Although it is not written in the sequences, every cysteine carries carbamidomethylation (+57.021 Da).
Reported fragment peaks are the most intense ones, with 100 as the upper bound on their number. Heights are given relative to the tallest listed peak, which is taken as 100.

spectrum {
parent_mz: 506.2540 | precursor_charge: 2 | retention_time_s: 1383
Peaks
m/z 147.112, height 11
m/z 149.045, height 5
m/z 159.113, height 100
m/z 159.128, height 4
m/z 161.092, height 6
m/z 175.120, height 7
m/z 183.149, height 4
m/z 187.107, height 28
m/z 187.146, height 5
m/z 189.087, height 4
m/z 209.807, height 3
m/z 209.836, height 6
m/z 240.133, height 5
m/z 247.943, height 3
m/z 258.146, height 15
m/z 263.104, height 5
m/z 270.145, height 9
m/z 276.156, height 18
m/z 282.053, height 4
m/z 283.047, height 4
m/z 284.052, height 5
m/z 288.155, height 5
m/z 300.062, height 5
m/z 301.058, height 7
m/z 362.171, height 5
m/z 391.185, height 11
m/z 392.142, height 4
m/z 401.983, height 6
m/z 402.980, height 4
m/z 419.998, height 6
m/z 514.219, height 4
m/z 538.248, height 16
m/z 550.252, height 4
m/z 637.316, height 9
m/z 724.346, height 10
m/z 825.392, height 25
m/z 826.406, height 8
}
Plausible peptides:
- SVTSVFDEK (0.99)
Mods: none
Precursor mass error: +1.4 ppm
Explained intensity: 74%
Cleavages seen: 7 of 8
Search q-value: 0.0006
Organism: Homo sapiens
Order not shown by the fragments: S1-V2
Peaks accounted for: {"y1": 147.112, "y2": 276.156, "y3": 391.185, "y4": 538.248, "y5": 637.316, "y6": 724.346, "y7": 825.392, "b2": 187.107, "b3": 288.155, "y2-H2O": 258.146, "b3-H2O": 270.145, "a2": 159.113, "int(TS-CO)": 161.092, "int(TS)": 189.087, "int(FD)": 263.104, "int(VFD)": 362.171, "int(FDE)": 392.142}

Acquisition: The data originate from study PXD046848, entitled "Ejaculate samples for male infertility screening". The sample under study is from Homo sapiens. Sample details: material: spermatozoa; clinical group: healthy normozoospermic fertile. The peptides result from digestion with trypsin. The spectra were recorded on Q Exactive HF.